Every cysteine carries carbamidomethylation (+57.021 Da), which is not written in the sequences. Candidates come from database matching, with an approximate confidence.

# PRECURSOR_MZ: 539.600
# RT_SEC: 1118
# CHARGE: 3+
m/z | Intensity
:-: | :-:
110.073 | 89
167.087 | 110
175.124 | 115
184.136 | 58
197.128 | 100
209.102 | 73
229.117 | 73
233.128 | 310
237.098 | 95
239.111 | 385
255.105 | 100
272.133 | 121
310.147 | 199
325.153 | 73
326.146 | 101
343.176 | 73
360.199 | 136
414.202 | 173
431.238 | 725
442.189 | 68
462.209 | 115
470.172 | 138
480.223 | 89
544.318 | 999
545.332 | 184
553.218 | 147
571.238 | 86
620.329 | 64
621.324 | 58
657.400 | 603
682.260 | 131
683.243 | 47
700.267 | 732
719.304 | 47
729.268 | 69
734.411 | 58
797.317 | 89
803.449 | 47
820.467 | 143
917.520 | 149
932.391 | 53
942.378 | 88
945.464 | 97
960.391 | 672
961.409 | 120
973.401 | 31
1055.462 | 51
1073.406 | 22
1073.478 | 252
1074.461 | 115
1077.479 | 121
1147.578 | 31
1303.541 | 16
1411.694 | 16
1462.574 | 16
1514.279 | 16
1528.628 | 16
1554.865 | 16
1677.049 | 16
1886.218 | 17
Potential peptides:
1. THACTEPYIIAANR (almost certain)
Modified residues: only the fixed ones; Molecular formula: C69H109N21O22S; Intensity explained: 69%; Bond coverage: 9 of 13; Measured neutral mass: 1615.778 Da; Order not fixed by the main ion series: T1-H2, C4-T5, A12-R14
Peaks accounted for: [(110.073, "Imm-H"), (209.102, "int(HA)"), (239.111, "b2+"), (272.133, "y2-NH3+"), (310.147, "b3+"), (343.176, "y3-NH3+"), (360.199, "y3+"), (414.202, "y4-NH3+"), (431.238, "y4+"), (544.318, "y5+"), (553.218, "b5-H2O+"), (571.238, "b5+"), (657.400, "y6+"), (682.260, "b6-H2O+"), (700.267, "b6+"), (797.317, "b7+"), (803.449, "y7-NH3+"), (820.467, "y7+"), (917.520, "y8+"), (932.391, "a8+"), (942.378, "b8-H2O+"), (960.391, "b8+"), (1055.462, "b9-H2O+"), (1073.478, "b9+")]

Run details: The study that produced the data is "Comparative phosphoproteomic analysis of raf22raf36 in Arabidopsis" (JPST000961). Source species: Arabidopsis thaliana. Protease used: trypsin. Recorded on TripleTOF 5600.